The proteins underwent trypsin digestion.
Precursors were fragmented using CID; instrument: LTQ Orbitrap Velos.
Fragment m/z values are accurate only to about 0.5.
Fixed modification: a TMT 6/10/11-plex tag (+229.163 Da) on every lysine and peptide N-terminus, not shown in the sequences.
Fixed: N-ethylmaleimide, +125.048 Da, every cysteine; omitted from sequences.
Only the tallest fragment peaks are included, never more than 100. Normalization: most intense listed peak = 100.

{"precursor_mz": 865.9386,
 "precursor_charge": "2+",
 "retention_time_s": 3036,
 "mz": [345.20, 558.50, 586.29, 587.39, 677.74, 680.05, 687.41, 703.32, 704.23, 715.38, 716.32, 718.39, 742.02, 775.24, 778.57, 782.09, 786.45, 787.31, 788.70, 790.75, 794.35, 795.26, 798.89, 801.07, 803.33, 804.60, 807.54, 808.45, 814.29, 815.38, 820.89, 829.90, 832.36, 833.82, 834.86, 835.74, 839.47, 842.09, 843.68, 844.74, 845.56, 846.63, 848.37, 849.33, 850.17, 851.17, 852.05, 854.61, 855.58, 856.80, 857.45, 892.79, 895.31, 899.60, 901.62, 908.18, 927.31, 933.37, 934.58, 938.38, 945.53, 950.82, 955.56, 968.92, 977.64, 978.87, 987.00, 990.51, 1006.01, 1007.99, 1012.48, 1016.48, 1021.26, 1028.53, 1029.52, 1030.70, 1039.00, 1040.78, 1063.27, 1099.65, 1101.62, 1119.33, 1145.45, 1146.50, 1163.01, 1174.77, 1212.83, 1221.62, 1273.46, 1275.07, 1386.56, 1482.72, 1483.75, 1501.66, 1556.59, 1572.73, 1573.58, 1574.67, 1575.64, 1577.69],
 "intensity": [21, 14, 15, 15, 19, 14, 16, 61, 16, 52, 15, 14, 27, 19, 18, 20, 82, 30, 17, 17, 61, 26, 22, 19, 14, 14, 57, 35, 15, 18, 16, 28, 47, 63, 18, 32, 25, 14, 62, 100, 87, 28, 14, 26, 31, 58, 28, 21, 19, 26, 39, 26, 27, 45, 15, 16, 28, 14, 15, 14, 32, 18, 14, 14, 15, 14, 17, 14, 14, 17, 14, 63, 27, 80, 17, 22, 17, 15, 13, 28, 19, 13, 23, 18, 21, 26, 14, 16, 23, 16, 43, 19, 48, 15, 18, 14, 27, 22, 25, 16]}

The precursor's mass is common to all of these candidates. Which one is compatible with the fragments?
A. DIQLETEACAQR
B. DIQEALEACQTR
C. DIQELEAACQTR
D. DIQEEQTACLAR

The peptide is DIQEALEACQTR (B).

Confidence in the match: 99%
Peaks accounted for: y5 703.32, y6 832.36, y7 945.53, y8 1016.48, y9 1145.45, y10 1273.46, y11 1386.56, b1 345.20, b3 586.29, b4 715.38, b5 786.45, b6 899.60, b7 1028.53, b8 1099.65, y6-NH3 815.38, a4 687.41, prec-H2O²⁺ 856.80, y5 isotope 704.23, b4 isotope 716.32, b5 isotope 787.31, b7 isotope 1029.52, y9 isotope 1146.50